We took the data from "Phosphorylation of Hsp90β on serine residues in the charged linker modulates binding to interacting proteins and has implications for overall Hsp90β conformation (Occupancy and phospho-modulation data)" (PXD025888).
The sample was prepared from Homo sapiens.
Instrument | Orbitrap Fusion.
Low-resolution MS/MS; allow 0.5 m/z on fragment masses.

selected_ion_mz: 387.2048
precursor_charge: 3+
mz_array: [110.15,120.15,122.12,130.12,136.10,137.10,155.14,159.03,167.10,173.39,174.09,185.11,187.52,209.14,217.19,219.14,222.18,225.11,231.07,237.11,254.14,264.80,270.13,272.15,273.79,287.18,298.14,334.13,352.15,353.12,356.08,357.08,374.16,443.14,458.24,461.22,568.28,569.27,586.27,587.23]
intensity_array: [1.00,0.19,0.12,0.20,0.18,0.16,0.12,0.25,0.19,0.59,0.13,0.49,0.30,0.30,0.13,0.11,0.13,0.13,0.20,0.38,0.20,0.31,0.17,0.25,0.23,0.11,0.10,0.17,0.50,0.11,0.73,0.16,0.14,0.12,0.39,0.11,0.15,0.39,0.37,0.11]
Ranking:
#1 HVHSIQWSR[+10.0083] (confident, 99%)
PTMs: a heavy SILAC label on R9
Formula: C45[13C]6H76N14[15N]4O13
Precursor mass error: +0.3 ppm
Explained intensity: 51%
Cleavages seen: 7 of 8
Protein: Mitogen-activated protein kinase kinase kinase 20 (MAP3K20, Q9NYL2)
Location: 528-536
Protein's organism: Homo sapiens
Residues the ladder does not order: H1-V2
Fragment annotation:
110.15: imm. H
159.03: imm. W
167.10: y1-H2O+
185.11: y1+
209.14: a2+
219.14: b2-H2O+
222.18: b4-H2O++
231.07: b4++
237.11: b2+
254.14: y2-H2O+
272.15: y2+
352.15: b6++
374.16: b3+
458.24: y3+
461.22: b4+
586.27: y4+
587.23: y4+ M+1